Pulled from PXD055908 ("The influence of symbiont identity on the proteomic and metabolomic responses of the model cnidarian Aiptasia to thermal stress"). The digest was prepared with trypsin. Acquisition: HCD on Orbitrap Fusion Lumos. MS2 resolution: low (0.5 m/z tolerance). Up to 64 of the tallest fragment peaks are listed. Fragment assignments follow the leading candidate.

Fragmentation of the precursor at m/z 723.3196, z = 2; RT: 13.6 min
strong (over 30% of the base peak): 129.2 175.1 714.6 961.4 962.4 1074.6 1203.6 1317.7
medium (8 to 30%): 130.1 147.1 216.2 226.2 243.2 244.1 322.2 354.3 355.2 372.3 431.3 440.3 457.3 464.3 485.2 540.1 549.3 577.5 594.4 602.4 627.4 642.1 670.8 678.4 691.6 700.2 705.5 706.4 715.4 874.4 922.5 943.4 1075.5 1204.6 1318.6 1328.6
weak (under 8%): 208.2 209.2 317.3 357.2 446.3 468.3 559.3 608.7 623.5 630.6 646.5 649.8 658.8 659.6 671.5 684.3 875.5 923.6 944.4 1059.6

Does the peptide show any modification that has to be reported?
Yes. Modification list: carbamidomethylation on C6.

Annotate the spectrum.
  175.1 y(1) +R
  627.4 y(5)
  874.4 y(7) +C[+57.0215]S
  961.4 y(8) +S
  1074.6 y(9) +I
  1203.6 y(10) +E
  602.4 y(10) 2+
  1317.7 y(11) +N
  243.2 b(2) +KN
  372.3 b(3) +E
  485.2 b(4) +I
  943.4 y(8)-H2O
  226.2 b(2)-NH3
  354.3 b(3)-H2O
  355.2 b(3)-NH3
  468.3 b(4)-NH3
  457.3 a(4)
  714.6 precursor-H2O 2+
  875.5 y(7) 13C
  962.4 y(8) 13C
  1075.5 y(9) 13C
  1204.6 y(10) 13C
  1318.6 y(11) 13C

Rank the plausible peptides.
KNEISC[+57.0215]SSSYDR - very strong

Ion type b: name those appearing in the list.
b2, b3 and b4.

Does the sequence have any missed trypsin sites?
It contains 1, located after K1.

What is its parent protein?
Uncharacterized protein (A0A913WWE8), residues 34 to 45.

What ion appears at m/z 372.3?
m/z 372.3 = b(3); the first 3 residues (KNE), charge 1+.